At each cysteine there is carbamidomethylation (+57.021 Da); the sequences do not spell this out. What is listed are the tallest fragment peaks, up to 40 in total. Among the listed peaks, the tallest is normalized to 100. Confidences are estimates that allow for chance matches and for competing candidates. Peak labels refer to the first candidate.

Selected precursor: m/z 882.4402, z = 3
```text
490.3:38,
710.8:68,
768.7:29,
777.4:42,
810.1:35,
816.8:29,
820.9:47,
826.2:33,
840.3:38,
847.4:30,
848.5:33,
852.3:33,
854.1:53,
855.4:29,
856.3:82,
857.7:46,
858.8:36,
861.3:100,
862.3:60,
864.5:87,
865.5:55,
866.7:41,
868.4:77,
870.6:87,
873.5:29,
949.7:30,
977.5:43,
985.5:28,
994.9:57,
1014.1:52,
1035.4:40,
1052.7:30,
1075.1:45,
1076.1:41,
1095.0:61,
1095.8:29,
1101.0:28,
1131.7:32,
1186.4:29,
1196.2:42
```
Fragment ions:
490.3,y(6)
777.4,y(9) +EAS
848.5,y(10) +A
977.5,y(11) +E
1101.0,y(23)++
1035.4,b(20)++
949.7,y(20)-H2O++
Interpretation: (carb)-SSVKTLAYLFSGAQTAEAEASSGGAAK, 0.35
Observed mass: 2644.299 Da

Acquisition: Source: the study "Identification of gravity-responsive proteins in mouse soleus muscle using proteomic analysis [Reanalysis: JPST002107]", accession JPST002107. Material from Mus musculus was analysed. Soleus muscle proteins, apparently split into soluble and insoluble fractions, tryptic digestion, LC-MS/MS data-dependent acquisition on LTQ Orbitrap Elite; Mascot search against UniProt, 1% FDR; label-free quantification in Progenesis. Conditions of this sample: strain: C57BL/6J; material: soleus muscle; treatment: hypergravity. Enzyme used for proteolysis: trypsin. Instrument | LTQ Orbitrap Elite. Expect fragment mass errors of up to 0.5 m/z.